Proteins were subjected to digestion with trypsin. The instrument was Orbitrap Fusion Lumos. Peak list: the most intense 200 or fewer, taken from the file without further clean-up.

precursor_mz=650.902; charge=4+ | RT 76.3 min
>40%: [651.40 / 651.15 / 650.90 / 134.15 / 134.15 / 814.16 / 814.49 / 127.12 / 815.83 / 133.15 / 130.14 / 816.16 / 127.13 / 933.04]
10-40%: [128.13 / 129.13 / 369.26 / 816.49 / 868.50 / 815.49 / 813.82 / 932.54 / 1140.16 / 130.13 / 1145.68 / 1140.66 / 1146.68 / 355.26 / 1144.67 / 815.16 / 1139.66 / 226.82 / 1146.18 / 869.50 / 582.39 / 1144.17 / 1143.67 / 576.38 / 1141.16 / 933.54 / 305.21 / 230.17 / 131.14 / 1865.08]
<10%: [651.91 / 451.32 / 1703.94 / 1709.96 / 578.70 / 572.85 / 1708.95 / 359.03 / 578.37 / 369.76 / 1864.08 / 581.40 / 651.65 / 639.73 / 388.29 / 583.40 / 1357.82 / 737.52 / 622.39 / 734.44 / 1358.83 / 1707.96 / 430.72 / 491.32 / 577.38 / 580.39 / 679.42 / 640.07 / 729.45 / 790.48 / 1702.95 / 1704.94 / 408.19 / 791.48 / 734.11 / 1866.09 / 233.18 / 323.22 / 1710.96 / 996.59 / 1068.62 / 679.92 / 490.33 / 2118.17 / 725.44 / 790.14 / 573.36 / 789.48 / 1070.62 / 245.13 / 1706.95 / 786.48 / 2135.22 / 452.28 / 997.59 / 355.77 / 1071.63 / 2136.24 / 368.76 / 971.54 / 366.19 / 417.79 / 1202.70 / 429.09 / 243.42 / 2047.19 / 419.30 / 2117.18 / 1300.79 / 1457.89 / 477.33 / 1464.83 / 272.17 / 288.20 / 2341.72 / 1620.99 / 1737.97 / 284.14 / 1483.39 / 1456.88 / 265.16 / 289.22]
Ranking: {"[+304.2071]-K[+304.2071]PFYVGK[+304.2071]PSPWIIR": "99%"}
Intensity explained: 57%
Cleavages seen: 10 of 13
Precursor neutral mass: 2599.579 Da
Stretches of unproven order: P8-S9, P10-W11, I13-R14
Labelled peaks: 127.12 -> tag reporter, 127.13 -> tag reporter, 128.13 -> tag reporter, 129.13 -> tag reporter, 130.13 -> tag reporter, 130.14 -> tag reporter, 131.14 -> tag reporter, 133.15 -> tag reporter, 134.15 -> tag reporter, 134.15 -> tag reporter, 288.20 -> y2, 305.21 -> intact tag, 369.26 -> b1(2+), 369.76 -> b1(2+)+i, 408.19 -> int. PFY, 417.79 -> b2(2+), 491.32 -> b3(2+), 572.85 -> b4(2+), 573.36 -> b4(2+)+i, 578.37 -> b7(3+), 578.70 -> b7(3+)+i, 622.39 -> b5(2+), 639.73 -> b9(3+), 640.07 -> b9(3+)+i, 650.90 -> precursor(4+), 651.15 -> precursor(4+)+i, 651.40 -> precursor(4+)+2i, 651.65 -> precursor(4+)+3i, 679.42 -> y9(2+), 679.92 -> y9(2+)+i, 734.11 -> b11(3+), 734.44 -> b11(3+)+i, 737.52 -> b1, 868.50 -> y7, 869.50 -> y7+i, 932.54 -> y13(2+), 933.04 -> y13(2+)+i, 933.54 -> y13(2+)+2i, 996.59 -> int. PFYVGK[+304.2071], 997.59 -> int. PFYVGK[+304.2071]+i, 1300.79 -> b6, 1357.82 -> y9, 1358.83 -> y9+i, 1456.88 -> y10, 1457.89 -> y10+i, 1864.08 -> y13, 1865.08 -> y13+i, 1866.09 -> y13+2i